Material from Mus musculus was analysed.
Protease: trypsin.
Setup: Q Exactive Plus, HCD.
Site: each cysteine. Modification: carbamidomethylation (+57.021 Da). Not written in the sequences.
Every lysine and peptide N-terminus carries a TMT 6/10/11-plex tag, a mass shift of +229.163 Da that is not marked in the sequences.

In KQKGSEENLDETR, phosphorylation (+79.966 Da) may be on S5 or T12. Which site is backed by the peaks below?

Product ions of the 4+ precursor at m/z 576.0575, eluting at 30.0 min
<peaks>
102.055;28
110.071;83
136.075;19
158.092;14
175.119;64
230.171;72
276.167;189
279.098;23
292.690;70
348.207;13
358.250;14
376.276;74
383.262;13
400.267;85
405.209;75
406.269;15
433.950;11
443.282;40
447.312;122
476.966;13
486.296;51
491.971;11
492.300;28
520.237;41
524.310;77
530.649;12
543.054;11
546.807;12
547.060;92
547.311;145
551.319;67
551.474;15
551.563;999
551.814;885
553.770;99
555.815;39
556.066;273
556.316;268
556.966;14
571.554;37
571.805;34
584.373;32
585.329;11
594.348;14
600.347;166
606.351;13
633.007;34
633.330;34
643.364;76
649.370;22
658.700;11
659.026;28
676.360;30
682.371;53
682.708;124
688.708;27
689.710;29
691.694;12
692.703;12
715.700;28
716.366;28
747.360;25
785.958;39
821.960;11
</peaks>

The evidence from y(2) at 276.167, y(3) at 405.209 and y(4) at 520.237 fits S5 and not T12. Modification site S5, peptide KQKGS(ph)EENLDETR.

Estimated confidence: 99%
Assignments:
  175.119 y(1) +R
  276.167 y(2) +T
  405.209 y(3) +E
  520.237 y(4) +D
  633.330 y(5) +L
  747.360 y(6) +N
  358.250 b(2)²⁺ +KQ
  556.966 b(8)³⁺
  633.007 b(10)³⁺ +LD
  158.092 y(1)-NH3
  785.958 b(8)-H3PO4²⁺
  551.563 parent-H3PO4⁴⁺
  571.554 parent-H2O⁴⁺
  571.805 parent-NH3⁴⁺
  102.055 E immonium
  230.171 cleaved tag
  551.814 parent-H3PO4⁴⁺ isotope